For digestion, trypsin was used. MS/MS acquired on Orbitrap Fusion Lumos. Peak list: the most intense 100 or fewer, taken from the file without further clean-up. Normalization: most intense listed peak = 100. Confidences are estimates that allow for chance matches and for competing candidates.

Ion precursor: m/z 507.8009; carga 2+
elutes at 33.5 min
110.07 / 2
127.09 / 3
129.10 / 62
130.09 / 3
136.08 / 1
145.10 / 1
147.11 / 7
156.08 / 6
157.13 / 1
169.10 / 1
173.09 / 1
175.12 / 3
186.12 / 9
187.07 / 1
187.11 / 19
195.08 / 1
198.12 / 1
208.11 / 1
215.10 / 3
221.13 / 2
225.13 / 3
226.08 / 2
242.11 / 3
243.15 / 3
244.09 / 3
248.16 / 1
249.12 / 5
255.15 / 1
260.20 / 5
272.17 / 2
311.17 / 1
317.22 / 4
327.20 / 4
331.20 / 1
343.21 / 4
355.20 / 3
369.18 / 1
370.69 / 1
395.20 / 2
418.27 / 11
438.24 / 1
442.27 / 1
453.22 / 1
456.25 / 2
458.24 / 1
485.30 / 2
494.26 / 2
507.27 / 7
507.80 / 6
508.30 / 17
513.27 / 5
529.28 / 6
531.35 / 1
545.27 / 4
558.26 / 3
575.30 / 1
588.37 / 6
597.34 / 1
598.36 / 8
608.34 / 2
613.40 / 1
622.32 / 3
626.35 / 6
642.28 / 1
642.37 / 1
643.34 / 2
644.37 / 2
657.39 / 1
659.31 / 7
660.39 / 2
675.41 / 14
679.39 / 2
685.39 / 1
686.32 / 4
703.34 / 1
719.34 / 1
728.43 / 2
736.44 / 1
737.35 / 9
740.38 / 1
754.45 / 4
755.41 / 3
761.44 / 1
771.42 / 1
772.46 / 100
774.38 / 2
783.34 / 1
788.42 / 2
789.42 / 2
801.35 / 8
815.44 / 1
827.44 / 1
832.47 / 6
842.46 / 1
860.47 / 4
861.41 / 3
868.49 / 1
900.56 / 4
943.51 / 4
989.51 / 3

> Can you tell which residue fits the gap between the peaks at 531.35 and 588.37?
Observed 57.02, residue mass 57.02, matched to glycine (G).

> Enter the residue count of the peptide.
It has 10 residues.

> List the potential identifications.
(cam)-GKPSGITGLK, 0.85

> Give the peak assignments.
129.10 y1-18, 130.09 y1-17, 147.11 y1, 225.13 b2-18, 242.11 int. PSG, 243.15 b2, 260.20 y2, 317.22 y3, 355.20 int. PSGI, 418.27 y4, 442.27 y9-17^2, 456.25 int. PSGIT, 507.80 p^2, 513.27 int. PSGITG, 531.35 y5, 588.37 y6, 597.34 b6, 657.39 y7-18, 675.41 y7, 754.45 y8-18, 772.46 y8, 868.49 b9, 900.56 y9

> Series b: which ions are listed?
b2, b6 and b9.

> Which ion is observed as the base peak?
The annotation at m/z 772.46 is y8, which stands for the last 8 residues (PSGITGLK), charge 1+.